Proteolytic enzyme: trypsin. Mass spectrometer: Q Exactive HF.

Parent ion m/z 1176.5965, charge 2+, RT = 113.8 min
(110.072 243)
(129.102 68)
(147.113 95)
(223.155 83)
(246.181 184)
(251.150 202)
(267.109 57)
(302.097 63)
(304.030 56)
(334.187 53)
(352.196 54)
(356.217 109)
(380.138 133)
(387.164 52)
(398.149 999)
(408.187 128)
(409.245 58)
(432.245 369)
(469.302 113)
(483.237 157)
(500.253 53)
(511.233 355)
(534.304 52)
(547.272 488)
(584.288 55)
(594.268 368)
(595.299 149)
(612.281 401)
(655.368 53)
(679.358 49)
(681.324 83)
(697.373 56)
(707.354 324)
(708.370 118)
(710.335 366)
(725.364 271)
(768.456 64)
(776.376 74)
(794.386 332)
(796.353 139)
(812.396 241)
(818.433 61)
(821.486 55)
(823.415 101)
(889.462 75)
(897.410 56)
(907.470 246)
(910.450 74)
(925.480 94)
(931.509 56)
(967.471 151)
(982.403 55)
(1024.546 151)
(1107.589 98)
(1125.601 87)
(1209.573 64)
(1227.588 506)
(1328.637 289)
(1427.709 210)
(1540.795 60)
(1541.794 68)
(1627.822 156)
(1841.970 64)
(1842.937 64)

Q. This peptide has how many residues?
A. The peptide has 21 residues.

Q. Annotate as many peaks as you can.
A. 147.113 is y1, 246.181 is y2, 432.245 is y4, 547.272 is y5, 710.335 is y6, 823.415 is y7, 910.450 is y8, 967.471 is y9, 1227.588 is y11, 1328.637 is y12, 1427.709 is y13, 1540.795 is y14, 1627.822 is y15, 398.149 is b3, 511.233 is b4, 612.281 is b5, 725.364 is b6, 812.396 is b7, 925.480 is b8, 1024.546 is b9, 1125.601 is b10, 129.102 is y1-H2O, 1209.573 is y11-H2O, 380.138 is b3-H2O, 594.268 is b5-H2O, 707.354 is b6-H2O, 794.386 is b7-H2O, 907.470 is b8-H2O, 1107.589 is b10-H2O, 483.237 is a4, 584.288 is a5, 697.373 is a6, 223.155 is internal HL-CO, 251.150 is internal HL, 267.109 is internal EH, 302.097 is internal N[+0.9840]GE, 334.187 is internal HLT-H2O, 352.196 is internal HLT, 681.324 is internal PYGSIY, 110.072 is immonium H, 1541.794 is y14 M+1

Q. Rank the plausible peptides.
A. MEHLTLSIVTPYGSIYN[+0.9840]GEVK, firm, 99%

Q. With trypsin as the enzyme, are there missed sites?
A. It has none.